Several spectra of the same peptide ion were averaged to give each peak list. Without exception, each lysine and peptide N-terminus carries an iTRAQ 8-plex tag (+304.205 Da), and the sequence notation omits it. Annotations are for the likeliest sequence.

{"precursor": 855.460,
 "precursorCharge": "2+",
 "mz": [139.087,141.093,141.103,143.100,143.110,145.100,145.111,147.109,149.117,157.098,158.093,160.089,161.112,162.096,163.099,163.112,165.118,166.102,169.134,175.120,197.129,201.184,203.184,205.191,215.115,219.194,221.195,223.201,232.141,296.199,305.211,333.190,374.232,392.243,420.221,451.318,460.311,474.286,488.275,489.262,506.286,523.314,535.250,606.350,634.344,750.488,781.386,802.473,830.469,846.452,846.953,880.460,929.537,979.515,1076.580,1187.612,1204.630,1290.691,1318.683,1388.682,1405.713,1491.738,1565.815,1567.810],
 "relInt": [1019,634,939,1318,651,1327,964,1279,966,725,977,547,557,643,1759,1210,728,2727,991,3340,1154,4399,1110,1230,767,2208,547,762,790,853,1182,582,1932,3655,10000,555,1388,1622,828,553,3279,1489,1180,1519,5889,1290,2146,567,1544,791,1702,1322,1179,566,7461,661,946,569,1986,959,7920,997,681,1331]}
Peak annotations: 175.12 y1, 232.14 y2, 333.19 y3, 420.22 y4, 535.25 y5, 781.39 y7, 880.46 y8, 979.52 y9, 1204.63 y11, 1318.68 y12, 392.24 b1, 506.29 b2, 634.34 b3, 830.47 b5, 929.54 b6, 1290.69 b9, 158.09 y1-17, 215.12 y2-17, 1187.61 y11-17, 488.28 b2-18, 489.26 b2-17, 606.35 a3, 802.47 a5, 846.45 precursor-18^2+, 846.95 precursor-17^2+, 169.13 int(PV-28), 197.13 int(PV), 296.20 int(PVV), 305.21 intact tag
Best candidate: SNQPVVFVDSTGR
Confidence in the match: highly likely, 95%
Runners-up: nothing close
Mods: only the fixed ones
Formula: C67[13C]7H120N21[15N]O24
Calculated mass: 1708.9051 Da
Share of listed intensity explained: 48%
From protein: DNA topoisomerase 4 subunit A (parC, P0AFI2)
Location: 539-551
Protein's organism: Escherichia coli
Order not fixed by the main ion series: F7-V8

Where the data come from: The biological source of the sample is Escherichia coli. Fragmentation: HCD.